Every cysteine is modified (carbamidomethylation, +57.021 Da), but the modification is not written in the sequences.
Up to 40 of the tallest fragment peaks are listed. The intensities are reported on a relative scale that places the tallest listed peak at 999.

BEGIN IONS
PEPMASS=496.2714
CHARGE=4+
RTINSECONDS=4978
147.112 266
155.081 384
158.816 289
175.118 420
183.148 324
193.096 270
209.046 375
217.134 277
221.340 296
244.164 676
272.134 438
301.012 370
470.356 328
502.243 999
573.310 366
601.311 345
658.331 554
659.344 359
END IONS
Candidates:
  RDVMVGPFTGPLAHLFPK, good
Modifications: none | Molecular formula: C93H144N24O22S | Theoretical neutral mass: 1981.0608 Da | Cleavages seen: 6 of 17 | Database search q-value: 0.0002 | Source protein: Uncharacterized protein (NITMOv2_1108, A0A0K2G9K5) | Protein positions: 99-116 | Organism: Nitrospira moscoviensis | Precursor neutral mass: 1981.056 Da | Order not shown by the fragments: R1-D2, V3-M4, P7-F16
Labelled peaks: 502.243 -> b4, 244.164 -> y2, 658.331 -> b6, 272.134 -> b2, 155.081 -> int. GP, 601.311 -> b5, 147.112 -> y1

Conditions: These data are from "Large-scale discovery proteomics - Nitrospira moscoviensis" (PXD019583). Species: Nitrospira moscoviensis. The digestion used trypsin. Instrument used: Q Exactive.